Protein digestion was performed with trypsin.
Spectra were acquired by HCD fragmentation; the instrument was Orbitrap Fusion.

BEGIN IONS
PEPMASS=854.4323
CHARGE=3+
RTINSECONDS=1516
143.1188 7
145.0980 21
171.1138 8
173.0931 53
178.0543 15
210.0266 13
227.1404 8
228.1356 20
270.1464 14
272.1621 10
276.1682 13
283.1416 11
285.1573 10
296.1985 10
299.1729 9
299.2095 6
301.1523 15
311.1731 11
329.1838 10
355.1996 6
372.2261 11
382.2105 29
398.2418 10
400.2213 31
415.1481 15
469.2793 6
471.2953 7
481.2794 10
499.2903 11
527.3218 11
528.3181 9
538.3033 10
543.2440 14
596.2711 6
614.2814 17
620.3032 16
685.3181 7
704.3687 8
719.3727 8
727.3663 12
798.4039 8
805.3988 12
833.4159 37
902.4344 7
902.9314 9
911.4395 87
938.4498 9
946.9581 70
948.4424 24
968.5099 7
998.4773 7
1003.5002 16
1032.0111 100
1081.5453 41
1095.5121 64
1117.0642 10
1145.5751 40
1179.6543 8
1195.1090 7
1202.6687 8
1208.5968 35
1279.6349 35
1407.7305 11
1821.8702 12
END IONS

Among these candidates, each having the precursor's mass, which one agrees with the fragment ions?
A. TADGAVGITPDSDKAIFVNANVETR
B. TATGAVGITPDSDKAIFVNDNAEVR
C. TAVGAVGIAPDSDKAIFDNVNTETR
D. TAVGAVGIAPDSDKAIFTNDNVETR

Option: C; peptide: TAVGAVGIAPDSDKAIFDNVNTETR. Matched ions (b and y): 4 for A, 2 for B, 25 for C and 22 for D.

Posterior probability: 99%
Fragment ions:
y19++ 1032.0111
y16++ 911.4395
y17++ 946.9581
y9+ 1095.5121
b2+ 173.0931
y20++ 1081.5453
y22++ 1145.5751
y7+ 833.4159
y11+ 1279.6349
y10+ 1208.5968
b5+ 400.2213
b5-H2O+ 382.2105
y8+ 948.4424
a2+ 145.0980
int AVG 228.1356
int PDSDKA 614.2814
y5+ 620.3032
y18++ 1003.5002
int PDSD 415.1481
int PDSDK 543.2440
y2+ 276.1682
y16+ 1821.8702
y14++ 805.3988
a5+ 372.2261
y12+ 1407.7305
b4-H2O+ 311.1731
b6+ 499.2903
y21++ 1117.0642
b6-H2O+ 481.2794
b3+ 272.1621
b4+ 329.1838
b7-H2O+ 538.3033
int GAVG 285.1573
y16-NH3++ 902.9314
y17-NH3++ 938.4498
int AVGA 299.1729
y12++ 704.3687
int AV 171.1138
y6+ 719.3727
int AV-CO 143.1188
y23++ 1195.1090
y16-H2O++ 902.4344
a6+ 471.2953